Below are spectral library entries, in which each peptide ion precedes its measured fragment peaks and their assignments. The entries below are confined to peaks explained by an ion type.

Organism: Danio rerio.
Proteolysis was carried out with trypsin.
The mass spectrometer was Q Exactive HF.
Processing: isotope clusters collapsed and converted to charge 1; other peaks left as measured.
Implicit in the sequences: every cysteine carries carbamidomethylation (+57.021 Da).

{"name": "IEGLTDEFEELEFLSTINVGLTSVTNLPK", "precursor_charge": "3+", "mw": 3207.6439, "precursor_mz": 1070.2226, "msms": [[228.14,42,"int IN"],[243.13,94,"b2"],[244.17,252,"y2"],[261.16,38,"int FL"],[277.12,38,"int EF"],[300.16,94,"b3"],[357.25,71,"y3"],[471.29,57,"y4"],[572.34,123,"y5"],[859.49,204,"y8"],[905.43,54,"b8"],[972.57,143,"y9"],[1012.56,37,"y10-NH3"],[1029.60,999,"y10"],[1034.46,105,"b9"],[1128.67,120,"y11"],[1163.51,186,"b10"],[1242.71,564,"y12"],[1276.60,163,"b11"],[1355.79,84,"y13"],[1387.63,40,"b12-H2O"],[1405.64,376,"b12"]]}
Assignment confidence: 99%